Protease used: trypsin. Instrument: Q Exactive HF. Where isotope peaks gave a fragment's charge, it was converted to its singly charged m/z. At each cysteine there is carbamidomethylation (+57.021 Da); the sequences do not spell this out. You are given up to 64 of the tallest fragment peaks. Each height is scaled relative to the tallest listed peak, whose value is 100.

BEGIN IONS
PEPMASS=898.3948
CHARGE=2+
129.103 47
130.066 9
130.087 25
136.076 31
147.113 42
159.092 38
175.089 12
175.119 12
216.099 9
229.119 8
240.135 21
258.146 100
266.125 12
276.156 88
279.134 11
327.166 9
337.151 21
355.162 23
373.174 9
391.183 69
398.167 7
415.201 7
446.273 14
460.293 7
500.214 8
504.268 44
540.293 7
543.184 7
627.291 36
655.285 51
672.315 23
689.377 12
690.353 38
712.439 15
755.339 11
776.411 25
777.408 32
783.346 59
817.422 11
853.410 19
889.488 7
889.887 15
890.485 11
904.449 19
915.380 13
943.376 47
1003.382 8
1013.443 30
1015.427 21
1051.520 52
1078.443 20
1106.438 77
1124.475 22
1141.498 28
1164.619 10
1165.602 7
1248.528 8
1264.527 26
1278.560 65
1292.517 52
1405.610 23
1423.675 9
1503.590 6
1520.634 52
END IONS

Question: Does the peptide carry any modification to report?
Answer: Yes, report cyclisation to pyroglutamate on the N-terminus.

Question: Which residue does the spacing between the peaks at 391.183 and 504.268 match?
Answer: The distance between the peaks is 113.085, which fits the residue mass of leucine or isoleucine (L/I), 113.084.

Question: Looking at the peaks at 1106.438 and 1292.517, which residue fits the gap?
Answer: For a gap of 186.079, the match is tryptophan (W), with residue mass 186.079.

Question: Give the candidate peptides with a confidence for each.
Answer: [-17.0265]-QVGSYHQCYWLDEK
Est. probability: 0.99

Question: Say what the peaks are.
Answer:
- y1, 147.113
- y2, 276.156
- y3, 391.183
- y4, 504.268
- y5, 690.353
- y6, 853.410
- y7, 1013.443
- y8, 1141.498
- y9, 1278.560
- b4, 355.162
- b6, 655.285
- b7, 783.346
- b8, 943.376
- b9, 1106.438
- b10, 1292.517
- b11, 1405.610
- b12, 1520.634
- y1-H2O, 129.103
- y1-NH3, 130.087
- y2-H2O, 258.146
- y3-H2O, 373.174
- y8-NH3, 1124.475
- b4-H2O, 337.151
- b5-H2O, 500.214
- b12-NH3, 1503.590
- a3, 240.135
- a4, 327.166
- a6, 627.291
- a8, 915.380
- a9, 1078.443
- a10, 1264.527
- p-NH3++, 889.887
- int(LD), 229.119
- int(HQ), 266.125
- int(WLD), 415.201
- immonium Y, 136.076
- immonium W, 159.092

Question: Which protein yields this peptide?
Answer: arginyltransferase (SMACR_12593, A0A8S8ZGI7), residues 225 to 238.

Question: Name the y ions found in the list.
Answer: y1, y2, y3, y4, y5, y6, y7, y8 and y9.

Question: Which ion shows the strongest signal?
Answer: At m/z 258.146: y2-H2O, corresponding to the last 2 residues (EK), charge 1+ after loss of water.

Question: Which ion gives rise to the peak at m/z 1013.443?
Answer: m/z 1013.443, ion y7, the last 7 residues (CYWLDEK), charge 1+.